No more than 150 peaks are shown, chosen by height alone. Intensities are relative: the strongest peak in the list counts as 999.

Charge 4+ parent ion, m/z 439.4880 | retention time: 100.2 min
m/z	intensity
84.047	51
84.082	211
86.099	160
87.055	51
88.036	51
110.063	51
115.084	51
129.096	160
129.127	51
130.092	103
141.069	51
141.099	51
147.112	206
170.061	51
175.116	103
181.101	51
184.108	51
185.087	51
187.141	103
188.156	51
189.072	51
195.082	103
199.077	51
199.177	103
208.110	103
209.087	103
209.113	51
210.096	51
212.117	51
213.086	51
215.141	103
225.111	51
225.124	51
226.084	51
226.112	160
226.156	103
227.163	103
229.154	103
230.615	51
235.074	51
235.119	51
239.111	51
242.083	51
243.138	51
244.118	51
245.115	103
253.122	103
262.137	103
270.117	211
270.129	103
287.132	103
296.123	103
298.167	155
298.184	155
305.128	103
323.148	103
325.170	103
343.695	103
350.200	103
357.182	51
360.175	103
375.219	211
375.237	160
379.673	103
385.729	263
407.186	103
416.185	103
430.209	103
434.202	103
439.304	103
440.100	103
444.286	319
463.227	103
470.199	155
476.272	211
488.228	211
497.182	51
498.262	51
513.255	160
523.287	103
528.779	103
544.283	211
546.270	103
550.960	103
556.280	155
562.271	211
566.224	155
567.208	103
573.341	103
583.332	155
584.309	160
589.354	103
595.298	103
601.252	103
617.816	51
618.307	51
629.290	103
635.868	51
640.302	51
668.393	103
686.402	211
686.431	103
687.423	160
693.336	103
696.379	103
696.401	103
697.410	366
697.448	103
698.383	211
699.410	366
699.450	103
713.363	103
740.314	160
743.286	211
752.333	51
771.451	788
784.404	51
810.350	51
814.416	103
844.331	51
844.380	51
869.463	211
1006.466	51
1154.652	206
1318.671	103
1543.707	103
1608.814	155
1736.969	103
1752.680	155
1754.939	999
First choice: NKNEDDKPKPLTLDK
P(correct): 0.50
Alternatives: NKNEDDKPKPLTIDK - 0.50
Mass alone cannot separate the I and L versions.
Peak assignments (first sequence):
mz,ion
84.082,K-NH3 immonium
87.055,a1
88.036,D immonium
147.112,y1
226.112,b2-NH3
243.138,b2
245.115,y2-NH3
262.137,y2
357.182,b3
375.219,y3
476.272,y4
589.354,y5
601.252,b5
668.393,y6-H2O
686.402,y6
844.380,b7
1154.652,y10
1608.814,b14

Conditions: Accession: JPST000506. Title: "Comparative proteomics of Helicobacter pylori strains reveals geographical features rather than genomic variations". The sample: organism: Helicobacter pylori. Proteins were cut into peptides with trypsin.